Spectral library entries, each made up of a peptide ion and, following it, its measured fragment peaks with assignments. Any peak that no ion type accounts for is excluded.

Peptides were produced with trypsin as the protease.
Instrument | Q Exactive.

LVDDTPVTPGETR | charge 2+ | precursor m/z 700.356
[169.133,8] internal-PV-CO
[175.119,8] y1+
[185.165,61] a2+
[197.129,9] internal-PV
[213.160,21] b2+
[217.082,8] internal-DT
[231.061,5] internal-DD
[276.167,22] y2+
[280.167,4] internal-TPV-H2O
[298.175,7] internal-TPV
[314.098,13] internal-DDT-H2O
[328.187,8] b3+
[330.129,5] internal-VDD
[332.108,25] internal-DDT
[431.177,4] internal-VDDT
[443.214,4] b4+
[542.258,12] y5-NH3+
[544.262,5] b5+
[559.283,38] y5+
[643.305,4] y6-NH3+
[660.331,21] y6+
[759.401,8] y7+
[856.452,100] y8+
[957.501,19] y9+
[1072.523,9] y10+
[1169.541,4] y11-H2O+
[1187.555,21] y11+
Match confidence: 99%